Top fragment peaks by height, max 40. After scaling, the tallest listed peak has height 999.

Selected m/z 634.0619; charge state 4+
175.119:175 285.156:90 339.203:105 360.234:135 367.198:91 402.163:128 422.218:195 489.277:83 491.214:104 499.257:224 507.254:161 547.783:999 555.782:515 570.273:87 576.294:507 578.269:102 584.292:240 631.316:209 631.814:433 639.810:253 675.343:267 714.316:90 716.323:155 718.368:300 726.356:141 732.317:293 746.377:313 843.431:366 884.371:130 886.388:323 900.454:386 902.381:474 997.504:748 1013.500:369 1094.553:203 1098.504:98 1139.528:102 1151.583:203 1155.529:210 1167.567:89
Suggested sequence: GDTGAKGEP[Oxidation]GP[Oxidation]VGVQGPPGPAGEEGKR (possible)
Measured neutral mass: 2532.218 Da
Identified fragments:
175.119 → y1
285.156 → int(GVQ)
360.234 → y3
402.163 → b5
422.218 → y8^2
489.277 → y4
491.214 → b11-18^2
499.257 → y10^2
547.783 → y11^2
576.294 → y12^2
578.269 → b13^2
631.316 → y13-18^2
631.814 → y13-17^2
675.343 → y6
716.323 → b8
718.368 → y15^2
746.377 → y7
843.431 → y8
886.388 → b10
900.454 → y9
997.504 → y10
1094.553 → y11
1098.504 → b12
1151.583 → y12
1155.529 → b13

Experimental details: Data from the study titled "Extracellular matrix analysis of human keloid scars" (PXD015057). Species sampled: Homo sapiens. The digestion used trypsin. Mass spectrometer used: Q Exactive.